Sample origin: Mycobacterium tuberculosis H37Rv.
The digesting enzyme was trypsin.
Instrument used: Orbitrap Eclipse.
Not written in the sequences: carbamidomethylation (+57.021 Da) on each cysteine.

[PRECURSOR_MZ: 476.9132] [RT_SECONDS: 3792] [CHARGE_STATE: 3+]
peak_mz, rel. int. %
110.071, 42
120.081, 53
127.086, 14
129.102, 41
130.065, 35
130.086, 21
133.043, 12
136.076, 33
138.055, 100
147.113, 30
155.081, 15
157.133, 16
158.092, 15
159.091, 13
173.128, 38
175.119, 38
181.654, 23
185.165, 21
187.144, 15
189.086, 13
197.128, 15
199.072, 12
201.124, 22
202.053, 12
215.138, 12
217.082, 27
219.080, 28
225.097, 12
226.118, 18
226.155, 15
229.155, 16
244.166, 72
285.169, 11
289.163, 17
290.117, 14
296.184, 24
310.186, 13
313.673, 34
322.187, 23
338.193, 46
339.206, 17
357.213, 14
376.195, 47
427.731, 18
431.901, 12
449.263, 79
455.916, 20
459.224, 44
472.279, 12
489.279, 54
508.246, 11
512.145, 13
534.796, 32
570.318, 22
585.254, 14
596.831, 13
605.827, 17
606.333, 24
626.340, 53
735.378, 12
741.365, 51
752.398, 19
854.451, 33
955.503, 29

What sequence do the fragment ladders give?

The precursor appears at m/z 476.9132 with charge 3+; its neutral mass is 1427.718 Da.

y ladder, read from the C-terminal end, beginning with water plus a proton (19.018):
y1 175.119: +156.101 = R
y 289.163: +114.044 = maybe N, or G + G
y 376.195: +87.032 = S
y 489.279: +113.084 = L/I
y 626.340: +137.061 = H
y 741.365: +115.025 = D
y 854.451: +113.086 = L/I
y 955.503: +101.052 = T
Step from the last y ion to MH+: 473.22 = a gap, left open

The b ions, taken from the N-terminus, build up from a proton (1.007):
b2 219.080: +218.073 = a mass that would fit A + M(+15.99), or M + S
b3 290.117: +71.037 = A

Joining the ladders at b 290.117 and y 955.503: 184.11 = a mass that would fit A + L/I

Putting the steps together: <218.073>A<184.11>TLDHLS<114.044>R. This is not a full sequence. Each L may be isoleucine.

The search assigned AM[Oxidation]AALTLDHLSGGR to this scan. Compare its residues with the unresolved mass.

- AM[Oxidation]: calculated 218.073, observed 218.073
- AL: calculated 184.121, observed 184.11
- GG: calculated 114.043, observed 114.044
Calculated mass 1427.719 Da; observed 1427.718 Da.

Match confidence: 99%
Ion assignments: 175.119 is y1; 289.163 is y3; 376.195 is y4; 489.279 is y5; 626.340 is y6; 313.673 is y6²⁺; 741.365 is y7; 854.451 is y8; 427.731 is y8²⁺; 955.503 is y9; 534.796 is y10²⁺; 570.318 is y11²⁺; 605.827 is y12²⁺; 219.080 is b2; 290.117 is b3; 158.092 is y1-NH3; 596.831 is y12-H2O²⁺; 155.081 is b2-CH4SO; 226.118 is b3-CH4SO; 357.213 is internal AALT; 110.071 is Imm-H; 606.333 is y12²⁺ isotope